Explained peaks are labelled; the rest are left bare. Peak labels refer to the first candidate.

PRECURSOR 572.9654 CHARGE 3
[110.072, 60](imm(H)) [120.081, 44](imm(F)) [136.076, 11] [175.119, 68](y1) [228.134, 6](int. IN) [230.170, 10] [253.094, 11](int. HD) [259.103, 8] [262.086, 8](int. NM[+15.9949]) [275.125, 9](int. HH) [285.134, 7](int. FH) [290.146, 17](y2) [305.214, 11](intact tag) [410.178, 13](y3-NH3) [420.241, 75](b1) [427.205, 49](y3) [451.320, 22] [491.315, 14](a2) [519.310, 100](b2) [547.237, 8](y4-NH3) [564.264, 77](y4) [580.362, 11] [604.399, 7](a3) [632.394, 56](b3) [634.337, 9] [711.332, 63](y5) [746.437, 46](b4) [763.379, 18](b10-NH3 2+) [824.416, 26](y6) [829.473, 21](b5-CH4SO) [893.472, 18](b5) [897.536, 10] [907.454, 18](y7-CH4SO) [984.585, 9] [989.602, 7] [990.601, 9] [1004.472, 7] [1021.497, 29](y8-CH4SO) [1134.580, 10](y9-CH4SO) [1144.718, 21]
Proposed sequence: [+304.2071]-DVINM[+15.9949]LFHHDR, probability 0.99
Modifications: a TMTpro tag on the N-terminus and oxidation on M5
Mass error: +0.3 ppm
Share of listed intensity explained: 87%
Cleavages seen: 10 of 10
Residues the ladder does not order: none

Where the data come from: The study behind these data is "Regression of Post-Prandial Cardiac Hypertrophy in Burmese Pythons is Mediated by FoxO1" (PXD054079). Sample origin: Python bivittatus. Experimental condition: material: heart ventricle tissue; mixed: pooled feeding timepoints (TMT multiplex). The peptides come from proteins digested with trypsin. Data acquired on Q Exactive HF-X. Fragment peaks have been charge-reduced to 1+ wherever their charge could be determined.